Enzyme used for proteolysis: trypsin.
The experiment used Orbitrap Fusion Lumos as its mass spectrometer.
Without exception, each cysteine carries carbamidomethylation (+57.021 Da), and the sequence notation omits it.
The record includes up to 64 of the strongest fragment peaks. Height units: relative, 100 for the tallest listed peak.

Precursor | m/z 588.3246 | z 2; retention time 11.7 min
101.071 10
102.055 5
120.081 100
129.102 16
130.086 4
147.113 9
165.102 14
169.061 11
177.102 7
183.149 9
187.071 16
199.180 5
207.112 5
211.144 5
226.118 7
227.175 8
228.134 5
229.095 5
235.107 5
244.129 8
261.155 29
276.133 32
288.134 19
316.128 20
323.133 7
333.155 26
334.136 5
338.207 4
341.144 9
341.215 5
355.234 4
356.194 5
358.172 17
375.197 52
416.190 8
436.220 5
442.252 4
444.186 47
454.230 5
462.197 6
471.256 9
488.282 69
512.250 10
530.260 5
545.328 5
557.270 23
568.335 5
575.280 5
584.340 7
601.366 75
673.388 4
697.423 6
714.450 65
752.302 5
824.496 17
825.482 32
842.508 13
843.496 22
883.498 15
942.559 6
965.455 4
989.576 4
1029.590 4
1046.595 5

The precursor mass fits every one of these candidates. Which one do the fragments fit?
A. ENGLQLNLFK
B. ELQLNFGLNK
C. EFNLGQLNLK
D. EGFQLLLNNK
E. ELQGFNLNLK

Candidate D.

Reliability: confident, 99%
Peak identities: 120.081 [Imm-F], 601.366 [y5], 488.282 [y4], 714.450 [y6], 375.197 [y3], 444.186 [b4-H2O], 825.482 [y7-NH3], 276.133 [internal-FQ], 261.155 [y2], 333.155 [internal-GFQ], 557.270 [b5-H2O], 316.128 [b3-H2O], 358.172 [y3-NH3], 187.071 [b2], 129.102 [y1-H2O], 842.508 [y7], 169.061 [b2-H2O], 101.071 [Imm-Q], 471.256 [y4-NH3], 147.113 [y1], 244.129 [y2-NH3], 227.175 [internal-LL], 584.340 [y5-NH3], 697.423 [y6-NH3], 462.197 [b4], 228.134 [internal-LN], 229.095 [internal-NN], 334.136 [b3], 199.180 [internal-LL-CO], 102.055 [a1], 575.280 [b5], 1046.595 [y9], 341.215 [internal-LLN], 130.086 [y1-NH3], 355.234 [internal-QLL], 989.576 [y8]